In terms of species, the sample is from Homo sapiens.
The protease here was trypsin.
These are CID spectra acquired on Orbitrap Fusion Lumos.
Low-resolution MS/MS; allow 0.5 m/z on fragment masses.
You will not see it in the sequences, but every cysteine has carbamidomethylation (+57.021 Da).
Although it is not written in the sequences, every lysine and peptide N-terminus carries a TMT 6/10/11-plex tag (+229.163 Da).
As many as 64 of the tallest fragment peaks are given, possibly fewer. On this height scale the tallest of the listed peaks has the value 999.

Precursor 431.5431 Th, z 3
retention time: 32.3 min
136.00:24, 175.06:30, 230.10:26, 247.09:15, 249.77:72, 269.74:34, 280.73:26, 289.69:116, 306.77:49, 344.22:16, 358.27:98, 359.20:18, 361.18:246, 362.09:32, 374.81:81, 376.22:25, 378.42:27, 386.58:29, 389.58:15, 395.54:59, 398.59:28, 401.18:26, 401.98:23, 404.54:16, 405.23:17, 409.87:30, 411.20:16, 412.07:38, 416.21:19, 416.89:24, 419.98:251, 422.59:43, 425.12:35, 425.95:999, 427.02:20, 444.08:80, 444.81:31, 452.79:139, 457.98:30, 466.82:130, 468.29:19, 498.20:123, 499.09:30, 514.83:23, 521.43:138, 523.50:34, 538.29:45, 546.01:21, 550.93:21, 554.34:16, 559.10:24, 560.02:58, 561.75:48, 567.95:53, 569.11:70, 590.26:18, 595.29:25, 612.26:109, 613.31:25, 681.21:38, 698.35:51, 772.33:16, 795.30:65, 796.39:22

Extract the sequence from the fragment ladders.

The precursor's neutral mass is 1291.607 Da, given m/z 431.5431 and charge 3+.

y series read C-terminus first; origin at water plus a proton (19.018):
y1 175.06: +156.04 = R
y2 361.18: +186.12 = W
y3 498.20: +137.02 = H
y4 612.26: +114.06 = N
y5 772.33: +160.07 = C(+57.02)
What remains between the final y ion and the whole peptide (MH+)? 520.28 = perhaps C(+57.02) + M, or Q + Y, after taking off the terminal +229.16 (order unknown)

The b ladder begins at 1.007 (a proton) and is read from the N-terminus:
b1 358.27: +357.26 = Q with the terminal +229.16
b2 521.43: +163.16 = Y
b3 681.21: +159.78 = C(+57.02)
b4 795.30: +114.09 = N
Whole peptide (MH+, less water) minus the last b ion: 479.30 = a gap, not read here

Calculated mass 1291.608 Da; matched peptide QYCNHWR.

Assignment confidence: very strong
Marked peaks:
136.00  immonium Y
175.06  y1
358.27  b1
359.20  b1 iso1
361.18  y2
362.09  y2 iso1
386.58  y5²⁺
425.95  precursor-H2O³⁺
466.82  b5²⁺
498.20  y3
499.09  y3 iso1
521.43  b2
612.26  y4
613.31  y4 iso1
681.21  b3
772.33  y5
795.30  b4
796.39  b4 iso1